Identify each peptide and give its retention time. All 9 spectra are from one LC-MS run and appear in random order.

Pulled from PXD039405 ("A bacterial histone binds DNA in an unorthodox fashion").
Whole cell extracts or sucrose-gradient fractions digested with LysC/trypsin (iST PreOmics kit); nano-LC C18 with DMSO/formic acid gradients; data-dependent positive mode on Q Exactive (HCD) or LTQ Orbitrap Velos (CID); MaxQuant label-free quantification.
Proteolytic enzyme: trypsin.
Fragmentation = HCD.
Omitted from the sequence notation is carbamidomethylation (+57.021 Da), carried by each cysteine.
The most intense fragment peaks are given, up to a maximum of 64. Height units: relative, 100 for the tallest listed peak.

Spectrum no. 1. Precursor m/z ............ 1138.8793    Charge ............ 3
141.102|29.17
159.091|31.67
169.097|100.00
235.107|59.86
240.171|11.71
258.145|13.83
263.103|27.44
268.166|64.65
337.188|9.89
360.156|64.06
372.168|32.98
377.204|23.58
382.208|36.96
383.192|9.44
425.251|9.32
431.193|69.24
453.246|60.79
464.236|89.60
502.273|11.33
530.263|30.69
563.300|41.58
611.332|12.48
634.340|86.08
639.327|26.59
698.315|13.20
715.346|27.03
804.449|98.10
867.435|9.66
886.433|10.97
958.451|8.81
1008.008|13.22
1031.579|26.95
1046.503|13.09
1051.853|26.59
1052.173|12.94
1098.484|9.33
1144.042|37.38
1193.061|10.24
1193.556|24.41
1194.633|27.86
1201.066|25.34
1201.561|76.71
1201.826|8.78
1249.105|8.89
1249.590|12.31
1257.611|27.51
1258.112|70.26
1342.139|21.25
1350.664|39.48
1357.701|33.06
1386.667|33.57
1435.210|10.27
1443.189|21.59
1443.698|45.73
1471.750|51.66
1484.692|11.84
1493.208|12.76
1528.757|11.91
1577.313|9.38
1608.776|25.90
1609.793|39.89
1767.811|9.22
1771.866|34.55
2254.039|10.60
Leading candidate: DFPAVNAWINGTDIEYHNYYNIGIAVSTEK (confident)
Marked peaks: y3 at 377.204, y4 at 464.236, y5 at 563.300, y6 at 634.340, y8 at 804.449, y10 at 1031.579, y11 at 1194.633, y12 at 1357.701, y13 at 1471.750, y14 at 1608.776, y15 at 1771.866, y15++ at 886.433, y20++ at 1144.042, y21++ at 1201.066, y22++ at 1257.611, y23++ at 1350.664, y25++ at 1443.189, b2 at 263.103, b3 at 360.156, b4 at 431.193, b5 at 530.263, b7 at 715.346, y2-H2O at 258.145, y22-NH3++ at 1249.105, y23-NH3++ at 1342.139, b7-NH3 at 698.315, a2 at 235.107, internal-PA-CO at 141.102, internal-PA at 169.097, internal-PAV at 268.166, internal-NAW at 372.168, internal-PAVN at 382.208, internal-PAVNA at 453.246, internal-PAVNAW at 639.327, Imm-W at 159.091, y22++ iso1 at 1258.112, y25++ iso1 at 1443.698, y14 iso1 at 1609.793
Recorded at 135.4 min

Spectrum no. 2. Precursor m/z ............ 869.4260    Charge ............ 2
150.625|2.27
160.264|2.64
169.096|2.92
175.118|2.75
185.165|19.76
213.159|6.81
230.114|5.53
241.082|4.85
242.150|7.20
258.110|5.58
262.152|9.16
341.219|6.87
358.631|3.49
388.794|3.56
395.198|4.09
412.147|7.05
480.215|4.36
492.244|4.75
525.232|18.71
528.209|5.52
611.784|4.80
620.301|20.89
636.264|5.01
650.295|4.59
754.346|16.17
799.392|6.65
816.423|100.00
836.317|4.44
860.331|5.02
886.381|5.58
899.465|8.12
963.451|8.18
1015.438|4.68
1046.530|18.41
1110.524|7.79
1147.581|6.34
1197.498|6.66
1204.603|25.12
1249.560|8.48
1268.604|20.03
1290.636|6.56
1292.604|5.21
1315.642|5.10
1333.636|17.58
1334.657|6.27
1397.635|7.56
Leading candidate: VLQEGTFM(+15.99)PVGATESR (confident)
Marked peaks: y1 at 175.118, y2 at 262.152, y4 at 492.244, y6 at 620.301, y8 at 816.423, y9 at 963.451, y10 at 1110.524, y12 at 1268.604, y13 at 1397.635, b2 at 213.159, b3 at 341.219, y8-NH3 at 799.392, y9-CH4SO at 899.465, y10-CH4SO at 1046.530, y11-CH4SO at 1147.581, y12-CH4SO at 1204.603, y13-CH4SO at 1333.636, y14-H2O++ at 754.346, a2 at 185.165, internal-GAT at 230.114, internal-LQ at 242.150, internal-QE at 258.110
Recorded at 87.9 min

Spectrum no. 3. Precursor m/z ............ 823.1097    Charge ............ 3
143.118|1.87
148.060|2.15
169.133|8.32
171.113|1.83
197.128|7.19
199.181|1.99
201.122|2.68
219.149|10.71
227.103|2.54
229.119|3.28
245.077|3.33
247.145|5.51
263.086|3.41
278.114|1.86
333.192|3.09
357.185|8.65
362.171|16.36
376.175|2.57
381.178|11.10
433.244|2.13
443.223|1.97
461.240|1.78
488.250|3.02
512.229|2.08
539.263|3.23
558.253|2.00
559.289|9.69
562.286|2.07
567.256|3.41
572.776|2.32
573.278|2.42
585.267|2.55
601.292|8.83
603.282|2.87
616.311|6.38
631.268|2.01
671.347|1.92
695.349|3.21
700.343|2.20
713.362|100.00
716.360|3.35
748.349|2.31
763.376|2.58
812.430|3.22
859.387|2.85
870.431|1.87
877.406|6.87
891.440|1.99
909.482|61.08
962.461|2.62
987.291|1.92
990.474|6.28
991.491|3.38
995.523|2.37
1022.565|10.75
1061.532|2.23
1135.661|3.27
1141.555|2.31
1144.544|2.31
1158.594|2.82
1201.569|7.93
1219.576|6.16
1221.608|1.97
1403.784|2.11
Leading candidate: VFDVTADEIATGILIPVPGPEWK (confident)
Marked peaks: y2 at 333.192, y4 at 559.289, y5 at 616.311, y6 at 713.362, y6++ at 357.185, y7 at 812.430, y8 at 909.482, y9 at 1022.565, y10 at 1135.661, b2 at 247.145, b3 at 362.171, b4 at 461.240, b5 at 562.286, b7 at 748.349, b8 at 877.406, b9 at 990.474, b10 at 1061.532, b12 at 1219.576, y6-H2O at 695.349, y19-NH3++ at 995.523, b4-H2O at 443.223, b8-H2O at 859.387, b11-H2O at 1144.544, b12-H2O at 1201.569, a2 at 219.149, a4 at 433.244, internal-GI-CO at 143.118, internal-PV-CO at 169.133, internal-GI at 171.113, internal-PV at 197.128, internal-VT at 201.122, internal-PE at 227.103, internal-DE at 245.077, internal-PGPE at 381.178, internal-PGPEW at 567.256
Recorded at 141.2 min

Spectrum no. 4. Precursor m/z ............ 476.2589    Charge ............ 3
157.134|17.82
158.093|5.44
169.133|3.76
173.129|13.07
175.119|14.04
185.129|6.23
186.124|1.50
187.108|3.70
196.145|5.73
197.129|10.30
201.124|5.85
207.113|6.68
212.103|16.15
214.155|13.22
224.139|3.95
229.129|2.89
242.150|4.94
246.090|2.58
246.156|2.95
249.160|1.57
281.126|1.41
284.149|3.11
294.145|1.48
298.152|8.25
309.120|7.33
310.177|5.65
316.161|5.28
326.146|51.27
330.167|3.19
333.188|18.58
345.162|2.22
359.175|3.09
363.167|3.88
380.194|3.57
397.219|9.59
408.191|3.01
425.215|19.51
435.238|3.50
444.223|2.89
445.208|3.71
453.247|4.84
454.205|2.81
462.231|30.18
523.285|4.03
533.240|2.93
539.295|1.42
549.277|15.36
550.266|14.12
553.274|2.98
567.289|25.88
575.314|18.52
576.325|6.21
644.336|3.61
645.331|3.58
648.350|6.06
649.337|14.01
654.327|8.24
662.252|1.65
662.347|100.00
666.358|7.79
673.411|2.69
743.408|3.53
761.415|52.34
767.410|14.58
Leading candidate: QIPNNVVSLESAR (confident)
Marked peaks: y1 at 175.119, y2 at 246.156, y3 at 333.188, y4 at 462.231, y5 at 575.314, y6 at 662.347, y7 at 761.415, b2 at 242.150, b4 at 453.247, b5 at 567.289, b6 at 666.358, y1-NH3 at 158.093, y2-NH3 at 229.129, y3-NH3 at 316.161, y4-H2O at 444.223, y4-NH3 at 445.208, y6-H2O at 644.336, y7-H2O at 743.408, b2-H2O at 224.139, b4-H2O at 435.238, b5-H2O at 549.277, b5-NH3 at 550.266, b6-H2O at 648.350, a2 at 214.155, a5 at 539.295, internal-SL-CO at 173.129, internal-VS at 187.108, internal-SL at 201.124, internal-PN at 212.103, internal-PNN at 326.146, internal-SLE at 330.167, internal-PNNV at 425.215
Recorded at 87.9 min

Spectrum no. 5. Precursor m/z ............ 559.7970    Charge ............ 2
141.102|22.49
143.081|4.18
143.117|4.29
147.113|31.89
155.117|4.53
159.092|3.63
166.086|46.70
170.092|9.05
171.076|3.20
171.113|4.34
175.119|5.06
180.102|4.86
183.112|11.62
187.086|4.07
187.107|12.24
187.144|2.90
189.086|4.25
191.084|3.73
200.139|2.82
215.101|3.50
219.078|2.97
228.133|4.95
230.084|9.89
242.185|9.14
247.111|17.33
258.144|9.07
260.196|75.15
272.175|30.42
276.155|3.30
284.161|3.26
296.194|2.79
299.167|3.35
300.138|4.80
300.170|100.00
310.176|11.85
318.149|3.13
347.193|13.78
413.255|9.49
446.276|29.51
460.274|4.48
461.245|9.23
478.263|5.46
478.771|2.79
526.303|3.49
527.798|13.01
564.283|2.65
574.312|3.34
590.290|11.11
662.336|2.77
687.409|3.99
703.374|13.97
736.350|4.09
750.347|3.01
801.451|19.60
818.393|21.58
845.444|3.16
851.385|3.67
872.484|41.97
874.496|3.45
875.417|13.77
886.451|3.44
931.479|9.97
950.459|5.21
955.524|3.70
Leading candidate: VM(+15.99)ANLNIAEK (confident)
Marked peaks: y1 at 147.113, y2 at 276.155, y3 at 347.193, y4 at 460.274, y5 at 574.312, y6 at 687.409, y7 at 801.451, y8 at 872.484, b2 at 247.111, b3 at 318.149, y2-H2O at 258.144, y9-CH4SO at 955.524, b2-CH4SO at 183.112, b3-H2O at 300.138, precursor-CH4SO++ at 527.798
Probable co-eluting peptide: STLDLETGQR (2+, m/z 560.28): y1 at 175.119, b2 at 189.086, y4 at 461.245, y5 at 590.290, y6 at 703.374, y8 at 931.479
Recorded at 63.5 min

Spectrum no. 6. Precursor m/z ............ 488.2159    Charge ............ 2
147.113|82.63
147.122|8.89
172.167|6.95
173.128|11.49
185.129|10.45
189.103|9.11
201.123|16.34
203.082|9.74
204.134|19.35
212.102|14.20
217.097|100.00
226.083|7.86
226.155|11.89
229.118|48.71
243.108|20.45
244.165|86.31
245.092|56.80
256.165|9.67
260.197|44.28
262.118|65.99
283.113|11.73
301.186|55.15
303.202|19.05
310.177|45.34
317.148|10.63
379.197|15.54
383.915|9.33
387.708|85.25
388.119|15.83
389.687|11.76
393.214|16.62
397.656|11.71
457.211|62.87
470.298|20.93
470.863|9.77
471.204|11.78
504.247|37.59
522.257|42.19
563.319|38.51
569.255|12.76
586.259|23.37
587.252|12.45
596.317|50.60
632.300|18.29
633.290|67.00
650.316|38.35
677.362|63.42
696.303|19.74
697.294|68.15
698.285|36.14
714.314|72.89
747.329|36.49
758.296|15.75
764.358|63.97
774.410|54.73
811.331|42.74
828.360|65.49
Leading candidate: FNQEM(+15.99)YK (confident)
Marked peaks: y1 at 147.113, y2 at 310.177, y3 at 457.211, y4 at 586.259, y5 at 714.314, y6 at 828.360, b2 at 262.118, y3-CH4SO at 393.214, y4-CH4SO at 522.257, y5-CH4SO at 650.316, y5-H2O at 696.303, y5-NH3 at 697.294, y6-CH4SO at 764.358, y6-NH3 at 811.331, b2-NH3 at 245.092
Recorded at 42.9 min

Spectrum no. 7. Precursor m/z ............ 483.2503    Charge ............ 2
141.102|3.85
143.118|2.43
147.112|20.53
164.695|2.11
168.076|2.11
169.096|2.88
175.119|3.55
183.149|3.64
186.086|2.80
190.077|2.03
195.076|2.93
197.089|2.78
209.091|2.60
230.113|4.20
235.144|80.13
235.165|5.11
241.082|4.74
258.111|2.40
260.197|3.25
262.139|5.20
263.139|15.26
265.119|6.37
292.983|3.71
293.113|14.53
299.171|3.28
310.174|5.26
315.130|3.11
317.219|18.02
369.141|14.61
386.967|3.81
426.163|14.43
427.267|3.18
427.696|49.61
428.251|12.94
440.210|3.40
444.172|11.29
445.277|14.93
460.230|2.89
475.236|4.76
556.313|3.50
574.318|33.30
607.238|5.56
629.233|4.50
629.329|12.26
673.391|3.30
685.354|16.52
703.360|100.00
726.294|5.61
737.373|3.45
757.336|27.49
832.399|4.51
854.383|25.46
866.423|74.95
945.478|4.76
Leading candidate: VYEEQGIK (confident)
Marked peaks: y1 at 147.112, y2 at 260.197, y3 at 317.219, y4 at 445.277, y5 at 574.318, y6 at 703.360, y7 at 866.423, b2 at 263.139, y4-H2O at 427.267, y4-NH3 at 428.251, y5-H2O at 556.313, y6-H2O at 685.354, a2 at 235.144, internal-QG at 186.086, internal-YE-CO at 265.119, internal-YE at 293.113, internal-QGI at 299.171, internal-EQG at 315.130, internal-EEQG at 444.172
Recorded at 45.5 min

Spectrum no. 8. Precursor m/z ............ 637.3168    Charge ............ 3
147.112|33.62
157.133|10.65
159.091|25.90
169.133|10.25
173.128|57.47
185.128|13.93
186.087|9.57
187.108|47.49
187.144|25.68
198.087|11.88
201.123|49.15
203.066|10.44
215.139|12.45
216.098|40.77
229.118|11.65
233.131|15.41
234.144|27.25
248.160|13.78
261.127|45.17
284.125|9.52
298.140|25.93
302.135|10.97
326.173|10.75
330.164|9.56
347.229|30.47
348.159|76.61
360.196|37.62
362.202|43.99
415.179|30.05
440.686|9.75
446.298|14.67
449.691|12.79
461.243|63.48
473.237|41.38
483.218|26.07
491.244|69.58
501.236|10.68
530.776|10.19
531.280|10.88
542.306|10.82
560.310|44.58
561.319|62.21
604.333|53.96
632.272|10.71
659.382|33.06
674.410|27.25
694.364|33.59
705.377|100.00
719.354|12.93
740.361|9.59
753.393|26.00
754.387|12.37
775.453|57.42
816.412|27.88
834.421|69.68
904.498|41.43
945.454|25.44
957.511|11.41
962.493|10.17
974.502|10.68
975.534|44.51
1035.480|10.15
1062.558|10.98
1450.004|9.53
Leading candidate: TVM(+15.99)IVVSDSQETIENTK (confident)
Marked peaks: y1 at 147.112, y2 at 248.160, y3 at 362.202, y4 at 491.244, y5 at 604.333, y6 at 705.377, y7 at 834.421, b2 at 201.123, b3 at 348.159, b4 at 461.243, b5 at 560.310, b6 at 659.382, y4-H2O at 473.237, y7-H2O at 816.412, y8-NH3 at 945.454, b5-H2O at 542.306, a2 at 173.128, internal-VS at 187.108, internal-TI-CO at 187.144, internal-SQ-H2O at 198.087, internal-SD at 203.066, internal-TI at 215.139, internal-SQ at 216.098, internal-M(+15.99)I-CO at 233.131, internal-M(+15.99)I at 261.127, internal-VSD-H2O at 284.125, internal-VSD at 302.135, internal-VM(+15.99)I at 360.196
Recorded at 91.6 min

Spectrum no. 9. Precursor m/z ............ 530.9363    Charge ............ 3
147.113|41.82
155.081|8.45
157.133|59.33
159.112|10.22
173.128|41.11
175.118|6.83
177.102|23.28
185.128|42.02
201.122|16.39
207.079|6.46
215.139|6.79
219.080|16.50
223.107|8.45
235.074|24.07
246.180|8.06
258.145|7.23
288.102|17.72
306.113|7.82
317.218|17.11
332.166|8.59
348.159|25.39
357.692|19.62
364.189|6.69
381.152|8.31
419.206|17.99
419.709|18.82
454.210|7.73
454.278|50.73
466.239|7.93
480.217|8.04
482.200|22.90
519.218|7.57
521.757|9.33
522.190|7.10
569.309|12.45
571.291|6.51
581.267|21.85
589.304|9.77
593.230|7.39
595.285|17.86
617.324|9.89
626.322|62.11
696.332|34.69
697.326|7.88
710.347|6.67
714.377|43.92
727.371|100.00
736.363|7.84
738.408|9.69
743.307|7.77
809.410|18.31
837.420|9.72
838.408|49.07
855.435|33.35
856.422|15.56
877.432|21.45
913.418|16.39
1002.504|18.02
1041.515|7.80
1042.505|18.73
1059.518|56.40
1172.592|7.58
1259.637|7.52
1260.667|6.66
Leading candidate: LAM(+15.99)SLGFQTGDHAVK (confident)
Marked peaks: y1 at 147.113, y2 at 246.180, y3 at 317.218, y3++ at 159.112, y4 at 454.278, y5 at 569.309, y6 at 626.322, y7 at 727.371, y7++ at 364.189, y8 at 855.435, y9 at 1002.504, y10 at 1059.518, y11 at 1172.592, y12 at 1259.637, b2 at 185.128, b3 at 332.166, b6 at 589.304, b7 at 736.363, y7-NH3 at 710.347, y8-H2O at 837.420, y8-NH3 at 838.408, y8-H2O++ at 419.206, y8-NH3++ at 419.709, y10-H2O at 1041.515, y10-NH3 at 1042.505, y10-NH3++ at 521.757, b6-H2O at 571.291, a2 at 157.133, internal-SL-CO at 173.128, internal-SL at 201.122, internal-M(+15.99)S-CO at 207.079, internal-AM(+15.99) at 219.080, internal-M(+15.99)S at 235.074, internal-SLG at 258.145, internal-AM(+15.99)S-H2O at 288.102, internal-AM(+15.99)S at 306.113, internal-M(+15.99)SL at 348.159, internal-GDHA at 381.152
Recorded at 67.0 min